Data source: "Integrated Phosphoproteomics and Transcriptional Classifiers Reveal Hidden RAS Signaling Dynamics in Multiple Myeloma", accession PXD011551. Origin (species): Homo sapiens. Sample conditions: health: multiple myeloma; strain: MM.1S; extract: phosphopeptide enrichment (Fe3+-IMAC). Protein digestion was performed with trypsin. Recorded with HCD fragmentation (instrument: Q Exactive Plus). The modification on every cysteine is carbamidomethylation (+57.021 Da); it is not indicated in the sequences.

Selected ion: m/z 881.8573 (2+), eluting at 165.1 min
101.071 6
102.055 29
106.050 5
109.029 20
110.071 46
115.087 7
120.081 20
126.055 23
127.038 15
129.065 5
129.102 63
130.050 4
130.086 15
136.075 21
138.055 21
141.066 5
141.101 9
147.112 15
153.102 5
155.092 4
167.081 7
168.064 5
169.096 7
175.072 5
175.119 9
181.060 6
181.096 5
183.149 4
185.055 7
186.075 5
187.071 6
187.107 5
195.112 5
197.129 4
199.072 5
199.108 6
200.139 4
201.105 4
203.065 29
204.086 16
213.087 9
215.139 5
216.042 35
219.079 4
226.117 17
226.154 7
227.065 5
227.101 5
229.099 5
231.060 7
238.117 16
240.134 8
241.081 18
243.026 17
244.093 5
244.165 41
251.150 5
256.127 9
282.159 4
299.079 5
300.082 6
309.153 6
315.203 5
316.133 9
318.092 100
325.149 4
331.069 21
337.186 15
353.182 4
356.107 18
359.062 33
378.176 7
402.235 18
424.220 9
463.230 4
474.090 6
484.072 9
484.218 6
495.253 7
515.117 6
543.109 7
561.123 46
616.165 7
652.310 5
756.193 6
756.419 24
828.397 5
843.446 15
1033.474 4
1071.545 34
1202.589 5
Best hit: SDDY[Phospho]MPMSPASVSAPK - very strong, 98%
Chemical formula: C71H112N17O29PS2; Matched intensity: 47%; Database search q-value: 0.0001
Peak identities:
y1-H2O 129.102
y1-NH3 130.086
imm(Y) 136.075
y1 147.112
a2 175.072
b2-H2O 185.055
b2 203.065
imm(Y(ph)) 216.042
y2-H2O 226.154
int SPA-H2O 238.117
y2 244.165
int SPA 256.127
b3-H2O 300.082
y3 315.203
int PMS 316.133
b3 318.092
y4 402.235
int DDY[Phospho] 474.090
int PMSPA 484.218
b4-H2O 543.109
b4 561.123
y8 756.419
y9 843.446
y11 1071.545
y12 1202.589